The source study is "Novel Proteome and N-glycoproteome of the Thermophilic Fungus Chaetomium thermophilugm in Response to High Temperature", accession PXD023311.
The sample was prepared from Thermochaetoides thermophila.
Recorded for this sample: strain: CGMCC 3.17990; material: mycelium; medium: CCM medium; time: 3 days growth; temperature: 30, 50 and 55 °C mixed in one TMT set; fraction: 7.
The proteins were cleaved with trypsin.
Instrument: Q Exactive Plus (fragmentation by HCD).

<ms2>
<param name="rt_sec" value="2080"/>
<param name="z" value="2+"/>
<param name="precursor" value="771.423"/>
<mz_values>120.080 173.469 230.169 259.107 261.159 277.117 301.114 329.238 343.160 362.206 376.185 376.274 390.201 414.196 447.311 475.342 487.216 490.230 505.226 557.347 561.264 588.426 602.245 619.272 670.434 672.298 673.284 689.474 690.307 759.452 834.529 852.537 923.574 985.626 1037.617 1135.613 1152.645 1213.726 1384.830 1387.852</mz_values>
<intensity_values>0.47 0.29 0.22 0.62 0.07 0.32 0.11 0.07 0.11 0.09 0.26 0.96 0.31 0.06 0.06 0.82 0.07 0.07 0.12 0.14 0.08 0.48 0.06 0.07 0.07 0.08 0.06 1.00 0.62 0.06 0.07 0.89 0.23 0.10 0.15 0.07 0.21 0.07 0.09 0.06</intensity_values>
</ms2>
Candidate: (+42.01)-SFLDNAYTLVK(+229.16)
Certainty: confident, 99%
Alternatives: none close
Mods: acetylation on the N-terminus and a TMT 6/10/11-plex tag on K11; Chemical formula: C69[13C]4H113N14[15N]O21; Theoretical neutral mass: 1540.8340 Da; Matched intensity: 89%; Bonds covered: 9 of 10; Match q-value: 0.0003; From protein: Coatomer subunit beta (CTHT_0034860, G0S6G7)
Labelled peaks: 120.080 [imm F], 230.169 [intact tag], 259.107 [b2-H2O], 261.159 [FL internal], 277.117 [b2], 301.114 [DNA internal], 343.160 [LDN internal], 362.206 [a3], 376.185 [FLD internal], 376.274 [y1], 390.201 [b3], 414.196 [LDNA internal], 475.342 [y2], 487.216 [b4-H2O], 490.230 [FLDN internal], 505.226 [b4], 588.426 [y3], 602.245 [b5-NH3], 619.272 [b5], 672.298 [b6-H2O], 673.284 [b6-NH3], 689.474 [y4], 690.307 [b6], 834.529 [y5-H2O], 852.537 [y5], 923.574 [y6], 1037.617 [y7], 1135.613 [y8-NH3], 1152.645 [y8]